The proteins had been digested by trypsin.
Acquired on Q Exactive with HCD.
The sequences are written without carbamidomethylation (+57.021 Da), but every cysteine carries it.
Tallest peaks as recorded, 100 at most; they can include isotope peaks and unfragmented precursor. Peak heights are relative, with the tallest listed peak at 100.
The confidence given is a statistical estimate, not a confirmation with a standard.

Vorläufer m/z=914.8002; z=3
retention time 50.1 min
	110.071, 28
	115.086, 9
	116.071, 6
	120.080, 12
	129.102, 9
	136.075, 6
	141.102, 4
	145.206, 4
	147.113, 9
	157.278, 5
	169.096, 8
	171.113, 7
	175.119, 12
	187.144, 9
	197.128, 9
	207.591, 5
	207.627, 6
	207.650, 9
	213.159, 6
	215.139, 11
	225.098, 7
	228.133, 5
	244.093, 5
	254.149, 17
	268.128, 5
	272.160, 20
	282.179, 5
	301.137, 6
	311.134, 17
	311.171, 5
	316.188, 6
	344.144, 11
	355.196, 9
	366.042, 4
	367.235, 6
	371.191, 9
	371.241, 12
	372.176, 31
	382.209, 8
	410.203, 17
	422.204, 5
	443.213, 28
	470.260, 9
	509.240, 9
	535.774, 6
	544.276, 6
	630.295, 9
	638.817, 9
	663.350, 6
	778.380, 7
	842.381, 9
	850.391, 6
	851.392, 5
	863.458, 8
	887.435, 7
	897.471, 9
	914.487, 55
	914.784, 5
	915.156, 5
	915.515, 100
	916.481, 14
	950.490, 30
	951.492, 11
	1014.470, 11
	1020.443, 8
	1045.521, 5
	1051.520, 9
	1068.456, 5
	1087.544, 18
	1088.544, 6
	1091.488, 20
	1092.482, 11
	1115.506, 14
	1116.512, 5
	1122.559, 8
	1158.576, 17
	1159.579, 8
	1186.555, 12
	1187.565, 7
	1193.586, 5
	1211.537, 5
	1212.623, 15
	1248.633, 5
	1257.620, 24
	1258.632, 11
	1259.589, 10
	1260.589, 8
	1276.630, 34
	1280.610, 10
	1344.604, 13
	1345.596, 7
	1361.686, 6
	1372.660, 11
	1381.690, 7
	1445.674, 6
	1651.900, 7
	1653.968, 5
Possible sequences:
1. [-17.0265]-QAQVVMHDQAPALIVAHSTVYEPVR (confidence 90%)
Error: -6.2 ppm | Backbone bonds with an ion: 13 of 24
Peak labels: 950.490 -> y8; 110.071 -> imm H; 1091.488 -> b10; 1087.544 -> y9; 410.203 -> b4; 311.134 -> b3; 1158.576 -> y10; 175.119 -> y1; 371.241 -> y3; 1092.482 -> b10 13C; 1372.660 -> b13; 951.492 -> y8 13C; 1259.589 -> b12; 630.295 -> b12++; 382.209 -> a4; 1020.443 -> b9; 1260.589 -> b12 13C; 1159.579 -> y10 13C; 863.458 -> y7; 1651.900 -> y15; 136.075 -> imm Y; 544.276 -> y9++; 535.774 -> y9-NH3++; 1088.544 -> y9 13C; 663.350 -> y5; 282.179 -> int(PAL)